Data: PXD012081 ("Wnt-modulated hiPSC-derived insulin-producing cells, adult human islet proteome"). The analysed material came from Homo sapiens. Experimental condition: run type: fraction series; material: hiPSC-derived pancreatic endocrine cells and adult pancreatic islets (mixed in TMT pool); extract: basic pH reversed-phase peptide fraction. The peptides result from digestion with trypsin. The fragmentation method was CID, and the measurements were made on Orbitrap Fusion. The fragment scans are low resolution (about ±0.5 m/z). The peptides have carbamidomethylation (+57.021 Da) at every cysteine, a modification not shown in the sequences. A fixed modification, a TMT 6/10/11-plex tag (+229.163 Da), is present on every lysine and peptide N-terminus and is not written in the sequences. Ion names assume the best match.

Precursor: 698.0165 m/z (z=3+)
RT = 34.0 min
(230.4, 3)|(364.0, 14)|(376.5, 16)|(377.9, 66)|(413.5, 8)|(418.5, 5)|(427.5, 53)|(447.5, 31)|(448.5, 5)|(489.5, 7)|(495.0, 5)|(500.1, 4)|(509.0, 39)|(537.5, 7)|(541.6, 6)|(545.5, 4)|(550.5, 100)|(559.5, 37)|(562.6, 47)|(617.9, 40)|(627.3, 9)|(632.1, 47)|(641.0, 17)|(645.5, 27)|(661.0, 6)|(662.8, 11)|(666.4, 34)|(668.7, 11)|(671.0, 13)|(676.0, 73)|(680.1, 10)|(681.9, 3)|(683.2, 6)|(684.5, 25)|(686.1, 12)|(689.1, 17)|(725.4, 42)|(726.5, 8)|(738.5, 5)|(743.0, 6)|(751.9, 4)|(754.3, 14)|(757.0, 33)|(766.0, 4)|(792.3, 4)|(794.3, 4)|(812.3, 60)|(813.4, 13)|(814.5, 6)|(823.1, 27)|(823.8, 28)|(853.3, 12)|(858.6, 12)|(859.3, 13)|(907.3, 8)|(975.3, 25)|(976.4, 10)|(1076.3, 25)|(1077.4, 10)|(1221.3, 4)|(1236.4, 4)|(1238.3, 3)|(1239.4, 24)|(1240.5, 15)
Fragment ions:
  447.5 y2
  562.6 y3
  725.4 y4
  812.3 y5
  975.3 y6
  1076.3 y7
  1239.4 y8
  738.5 y10(2+)
  754.3 b6
  377.9 b6(2+)
  853.3 b7
  427.5 b7(2+)
  509.0 b8(2+)
  559.5 b9(2+)
  641.0 b10(2+)
  684.5 b11(2+)
  766.0 b12(2+)
  823.8 b13(2+)
  794.3 y5-18
  757.0 b12-18(2+)
  448.5 y2 13C
  726.5 y4 13C
  813.4 y5 13C
  976.4 y6 13C
  1077.4 y7 13C
  1240.5 y8 13C
Top candidate: GASGDHVYTYSYDAK
Match confidence: confident
Modified residues: only the fixed ones; Precursor error: -1.8 ppm; Matched intensity: 52%; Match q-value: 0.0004; Taxon: Homo sapiens